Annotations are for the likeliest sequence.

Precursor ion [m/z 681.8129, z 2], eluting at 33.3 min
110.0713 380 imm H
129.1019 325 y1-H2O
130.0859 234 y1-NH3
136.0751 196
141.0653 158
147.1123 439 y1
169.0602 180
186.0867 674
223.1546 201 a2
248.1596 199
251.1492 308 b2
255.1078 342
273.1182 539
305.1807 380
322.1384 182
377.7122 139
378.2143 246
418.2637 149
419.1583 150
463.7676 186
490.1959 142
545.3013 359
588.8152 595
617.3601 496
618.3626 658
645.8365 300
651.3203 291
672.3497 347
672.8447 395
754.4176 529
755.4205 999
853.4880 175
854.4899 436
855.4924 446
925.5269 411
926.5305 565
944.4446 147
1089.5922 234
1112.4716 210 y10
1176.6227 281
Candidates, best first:
  HLTADEGFSEEK, probability 60%
Precursor neutral mass: 1361.611 Da
Apparently also in the isolation window: ANSYAVHGAALGTK/2 at m/z 680.35, with b2 186.09, y2 248.16, b3 273.12, y3 305.18, y4 418.26, y7 617.36, y8 754.42, y9 853.49

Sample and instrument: Species: Marchantia polymorpha. The sample: run type: fraction series; material: thallus with rhizoids; pooled conditions: Tak-1, Tak-2, Mpfer-1, Mpmri-1; extract: strong cation exchange fractionation; fraction: SCX fraction 8. Proteins were subjected to digestion with trypsin. Acquisition: HCD on Q Exactive Plus.